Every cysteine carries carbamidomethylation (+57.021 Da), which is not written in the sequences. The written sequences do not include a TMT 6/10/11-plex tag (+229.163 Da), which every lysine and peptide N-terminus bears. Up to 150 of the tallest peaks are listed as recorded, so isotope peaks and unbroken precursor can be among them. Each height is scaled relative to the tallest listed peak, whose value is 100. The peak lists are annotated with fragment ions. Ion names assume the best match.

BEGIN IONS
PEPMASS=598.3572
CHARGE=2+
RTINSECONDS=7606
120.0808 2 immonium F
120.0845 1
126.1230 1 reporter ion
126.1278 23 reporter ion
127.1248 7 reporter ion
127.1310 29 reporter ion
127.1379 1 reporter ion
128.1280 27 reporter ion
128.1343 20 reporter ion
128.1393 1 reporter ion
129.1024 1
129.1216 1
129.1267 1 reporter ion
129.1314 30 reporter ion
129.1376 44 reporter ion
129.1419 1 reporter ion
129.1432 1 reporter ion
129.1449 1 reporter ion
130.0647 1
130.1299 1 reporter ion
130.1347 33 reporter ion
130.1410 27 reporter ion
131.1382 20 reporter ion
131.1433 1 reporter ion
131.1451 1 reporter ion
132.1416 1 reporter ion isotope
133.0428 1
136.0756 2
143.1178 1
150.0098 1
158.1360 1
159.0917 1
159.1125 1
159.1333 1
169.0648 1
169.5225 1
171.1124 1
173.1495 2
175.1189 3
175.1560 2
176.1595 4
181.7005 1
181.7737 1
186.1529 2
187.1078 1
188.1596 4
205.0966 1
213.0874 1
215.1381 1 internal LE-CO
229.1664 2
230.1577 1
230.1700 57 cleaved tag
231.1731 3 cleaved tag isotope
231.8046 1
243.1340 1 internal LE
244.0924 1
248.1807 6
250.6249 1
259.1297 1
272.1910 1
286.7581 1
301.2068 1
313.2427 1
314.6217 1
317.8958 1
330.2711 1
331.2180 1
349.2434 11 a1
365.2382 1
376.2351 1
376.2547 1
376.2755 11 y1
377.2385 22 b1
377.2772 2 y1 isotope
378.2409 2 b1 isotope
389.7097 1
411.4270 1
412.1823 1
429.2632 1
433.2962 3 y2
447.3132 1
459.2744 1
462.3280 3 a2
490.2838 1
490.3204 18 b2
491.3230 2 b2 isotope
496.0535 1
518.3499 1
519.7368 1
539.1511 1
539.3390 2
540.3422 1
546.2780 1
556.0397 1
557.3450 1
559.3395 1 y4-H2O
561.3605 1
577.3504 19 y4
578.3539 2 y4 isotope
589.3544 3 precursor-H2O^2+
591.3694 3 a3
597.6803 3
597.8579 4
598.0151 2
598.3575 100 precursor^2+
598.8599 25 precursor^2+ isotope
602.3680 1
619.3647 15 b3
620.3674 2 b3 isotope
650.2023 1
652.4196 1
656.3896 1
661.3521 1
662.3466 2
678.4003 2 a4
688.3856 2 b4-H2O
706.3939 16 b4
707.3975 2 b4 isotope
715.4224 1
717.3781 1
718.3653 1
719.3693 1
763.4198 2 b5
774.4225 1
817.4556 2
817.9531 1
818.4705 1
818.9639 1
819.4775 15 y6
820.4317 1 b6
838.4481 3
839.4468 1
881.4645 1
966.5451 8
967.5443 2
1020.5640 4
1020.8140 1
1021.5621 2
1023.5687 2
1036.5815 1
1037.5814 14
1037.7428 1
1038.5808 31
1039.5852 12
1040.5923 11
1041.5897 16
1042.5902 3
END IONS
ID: FLESGGK (prob. 99%)
Molecular formula: C49[13C]8H92N10[15N]2O15 | Calculated mass: 1194.7014 Da | Precursor error: -1.3 ppm | Share of listed intensity explained: 77% | Bonds covered: 6 of 6 | Protein match: PTB domain-containing engulfment adapter protein 1 (GULP1, Q9UBP9) | Measured neutral mass: 1194.700 Da | Order not shown by the fragments: none

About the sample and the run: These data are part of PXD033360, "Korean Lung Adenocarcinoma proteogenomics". The sample was sourced from Homo sapiens. Proteolytic enzyme: trypsin. The spectra come from Q Exactive, and fragmentation was by HCD.